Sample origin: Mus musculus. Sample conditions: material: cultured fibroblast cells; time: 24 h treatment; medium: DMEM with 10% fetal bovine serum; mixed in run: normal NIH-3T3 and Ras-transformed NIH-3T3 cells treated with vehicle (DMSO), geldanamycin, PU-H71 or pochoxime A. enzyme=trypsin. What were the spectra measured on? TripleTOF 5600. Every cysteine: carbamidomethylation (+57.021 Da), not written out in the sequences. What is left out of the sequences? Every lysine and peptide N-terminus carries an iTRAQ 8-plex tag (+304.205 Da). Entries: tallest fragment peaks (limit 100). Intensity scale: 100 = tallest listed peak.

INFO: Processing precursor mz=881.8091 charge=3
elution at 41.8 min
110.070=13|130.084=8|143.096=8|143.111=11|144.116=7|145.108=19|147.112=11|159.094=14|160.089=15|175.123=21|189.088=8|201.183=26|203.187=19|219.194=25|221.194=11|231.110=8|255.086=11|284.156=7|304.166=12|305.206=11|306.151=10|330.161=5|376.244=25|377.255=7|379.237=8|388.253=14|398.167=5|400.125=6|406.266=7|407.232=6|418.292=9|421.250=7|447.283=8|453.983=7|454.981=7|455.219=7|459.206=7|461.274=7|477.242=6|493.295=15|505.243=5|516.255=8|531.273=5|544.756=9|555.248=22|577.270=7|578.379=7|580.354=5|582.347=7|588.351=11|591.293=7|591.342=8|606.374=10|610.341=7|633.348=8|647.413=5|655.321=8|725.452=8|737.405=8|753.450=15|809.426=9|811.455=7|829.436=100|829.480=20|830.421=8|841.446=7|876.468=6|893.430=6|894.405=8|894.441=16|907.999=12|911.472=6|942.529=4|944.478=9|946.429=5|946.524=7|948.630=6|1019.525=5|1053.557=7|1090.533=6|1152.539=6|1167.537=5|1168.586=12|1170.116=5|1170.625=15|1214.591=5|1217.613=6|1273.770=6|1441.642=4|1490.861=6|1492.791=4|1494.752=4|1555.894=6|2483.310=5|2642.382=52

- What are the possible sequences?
  TSIFWNDVKDPVSIEER - 99%

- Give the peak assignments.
  159.09 [immonium W]; 304.17 [y2]; 406.27 [b1]; 459.21 [internal SIEE]; 493.30 [b2]; 578.38 [a3]; 606.37 [b3]; 725.45 [a4]; 753.45 [b4]; 829.44 [y7]; 908.00 [b10++]; 944.48 [y8]; 1019.53 [y14++]; 1053.56 [b6]; 1168.59 [b7]; 1170.63 [b15++]

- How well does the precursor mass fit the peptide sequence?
  m/z calculated: 881.8128. Resulting error: -4.2 ppm.

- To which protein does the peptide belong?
  Eukaryotic translation initiation factor 3 subunit B (Eif3b, Q8JZQ9), residues 305 to 321.

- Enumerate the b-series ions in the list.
  b1, b2, b3, b4, b6, b7, b10 and b15.

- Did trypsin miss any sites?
  The number of missed sites is 1: after K9.